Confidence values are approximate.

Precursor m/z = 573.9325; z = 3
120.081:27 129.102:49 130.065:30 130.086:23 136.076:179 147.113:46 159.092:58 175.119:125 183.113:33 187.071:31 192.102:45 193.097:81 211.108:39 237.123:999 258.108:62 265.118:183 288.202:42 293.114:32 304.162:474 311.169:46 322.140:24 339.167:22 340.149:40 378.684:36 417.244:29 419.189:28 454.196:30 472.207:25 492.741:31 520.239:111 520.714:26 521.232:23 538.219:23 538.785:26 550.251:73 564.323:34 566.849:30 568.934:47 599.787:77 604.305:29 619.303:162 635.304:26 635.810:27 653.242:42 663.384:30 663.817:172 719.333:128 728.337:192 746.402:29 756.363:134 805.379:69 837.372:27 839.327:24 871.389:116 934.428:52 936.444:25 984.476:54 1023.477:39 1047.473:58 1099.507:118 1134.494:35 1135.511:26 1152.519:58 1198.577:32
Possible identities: {"TYEGAVDLDHVTDER": 0.99}
Chemical formula: C72H110N20O29
Theoretical neutral mass: 1718.7748 Da
Observed mass: 1718.776 Da
Matched peaks:
a2	237.12
y2	304.16
y13(2+)	728.34
b2	265.12
immonium Y	136.08
y12(2+)	663.82
y5	619.30
y6	756.36
y13-H2O(2+)	719.33
y1	175.12
y9	1099.51
y7	871.39
y4	520.24
y10(2+)	599.79
y9(2+)	550.25
int(EGA)	258.11
y8	984.48
y6(2+)	378.68
y10	1198.58
int(YE)	293.11
y8(2+)	492.74
int(EG)	187.07
y3	419.19
y11(2+) isotope	635.81
y11(2+)	635.30

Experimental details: The biological material was derived from Homo sapiens. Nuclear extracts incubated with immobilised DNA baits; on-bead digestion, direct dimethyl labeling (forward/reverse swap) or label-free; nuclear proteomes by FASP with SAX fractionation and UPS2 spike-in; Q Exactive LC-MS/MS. Experimental condition: material: peripheral blood mononuclear cell nuclear extract; treatment: none (nuclear proteome); extract: nuclear extract, FASP digest; method: label-free, SAX fractionation; fraction: SAX pH 3. For these spectra the fragmentation method was HCD.